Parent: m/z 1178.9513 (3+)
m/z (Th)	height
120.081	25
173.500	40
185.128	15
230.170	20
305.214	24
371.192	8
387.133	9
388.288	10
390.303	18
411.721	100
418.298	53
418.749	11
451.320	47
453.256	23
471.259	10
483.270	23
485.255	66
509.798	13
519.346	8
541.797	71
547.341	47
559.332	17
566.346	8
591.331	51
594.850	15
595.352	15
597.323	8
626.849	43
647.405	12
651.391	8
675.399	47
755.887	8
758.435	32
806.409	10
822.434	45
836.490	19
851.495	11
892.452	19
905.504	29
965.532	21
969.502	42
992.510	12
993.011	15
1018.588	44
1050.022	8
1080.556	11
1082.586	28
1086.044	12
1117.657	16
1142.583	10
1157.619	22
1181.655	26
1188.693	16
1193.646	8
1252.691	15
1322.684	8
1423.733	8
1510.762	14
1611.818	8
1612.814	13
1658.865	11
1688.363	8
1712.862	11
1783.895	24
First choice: (+304.21)-LEQM(+15.99)FLVALADTVATTSTELDENRDK(+304.21) - firm
Modified residues: a TMTpro tag on the N-terminus, oxidation on M4 and a TMTpro tag on K26; Monoisotopic mass: 3533.8420 Da; Precursor error: -2.8 ppm; Matched intensity: 61%; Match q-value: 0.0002; Protein match: Dmx-like 2 (Dmxl2, F1M3W5); Position in protein: 1530-1555; Taxon: Rattus norvegicus
Marked peaks: 120.081 [imm(F)]; 185.128 [int. AL]; 305.214 [whole tag]; 371.192 [int. ALAD]; 390.303 [a1]; 418.298 [b1]; 418.749 [y4²⁺]; 451.320 [y1]; 483.270 [y5²⁺]; 519.346 [a2]; 547.341 [b2]; 566.346 [y2]; 597.323 [y7²⁺]; 647.405 [a3]; 675.399 [b3]; 755.887 [y10²⁺]; 758.435 [b4-CH4SO]; 806.409 [y11²⁺]; 822.434 [b4]; 836.490 [y4]; 892.452 [y13²⁺]; 905.504 [b5-CH4SO]; 965.532 [y5]; 969.502 [b5]; 992.510 [y15²⁺]; 993.011 [y15²⁺+i]; 1018.588 [b6-CH4SO]; 1050.022 [y16²⁺]; 1080.556 [y6]; 1082.586 [b6]; 1117.657 [b7-CH4SO]; 1157.619 [p-CH4SO³⁺]; 1181.655 [b7]; 1188.693 [b8-CH4SO]; 1193.646 [y7]; 1252.691 [b8]; 1322.684 [y8]; 1423.733 [y9]; 1510.762 [y10]; 1611.818 [y11]; 1612.814 [y11+i]; 1712.862 [y12]; 1783.895 [y13]

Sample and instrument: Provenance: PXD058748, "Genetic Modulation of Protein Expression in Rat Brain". Taxon: Rattus norvegicus. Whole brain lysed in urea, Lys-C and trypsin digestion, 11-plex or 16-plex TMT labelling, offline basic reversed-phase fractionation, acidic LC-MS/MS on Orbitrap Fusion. Digestion enzyme: trypsin. The mass spectrometer used was Orbitrap Fusion, with HCD as the fragmentation method.